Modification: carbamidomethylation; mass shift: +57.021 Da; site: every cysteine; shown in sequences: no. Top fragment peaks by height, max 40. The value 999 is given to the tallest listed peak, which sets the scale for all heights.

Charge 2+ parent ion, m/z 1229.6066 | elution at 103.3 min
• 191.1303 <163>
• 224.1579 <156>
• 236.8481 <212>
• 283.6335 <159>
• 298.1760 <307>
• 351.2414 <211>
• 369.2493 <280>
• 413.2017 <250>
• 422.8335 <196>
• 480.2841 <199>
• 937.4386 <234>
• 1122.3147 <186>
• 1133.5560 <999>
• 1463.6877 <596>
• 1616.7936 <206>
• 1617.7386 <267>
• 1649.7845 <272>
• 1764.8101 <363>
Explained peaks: y10 at 1133.5560, y13 at 1463.6877, y16 at 1764.8101, b3 at 298.1760, y15 at 1649.7845, int(PTVD) at 413.2017, y8 at 937.4386
Assignment: LPSVPTVDSVSQDPVSNMSITER, fairly confident
Theoretical neutral mass: 2457.2057 Da
Precursor mass error: -2.9 ppm
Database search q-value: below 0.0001
From protein: Lipopolysaccharide-responsive and beige-like anchor protein (LRBA, P50851)
Location: 1777-1799
Protein's organism: Homo sapiens
Measured neutral mass: 2457.199 Da
Residues whose order the peaks leave open: L1-S3, V4-V7, S9-V10, S11-D13, P14-V15, S16-R23

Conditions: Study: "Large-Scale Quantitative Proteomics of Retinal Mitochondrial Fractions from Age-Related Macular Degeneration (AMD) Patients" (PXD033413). Origin (species): Homo sapiens. Sample details: material: retinal pigment epithelium, organelle-enriched fraction; clinical group: early AMD (Minnesota Grading System stage 2). Enzyme used for proteolysis: trypsin. The spectra were recorded on Orbitrap Fusion Lumos.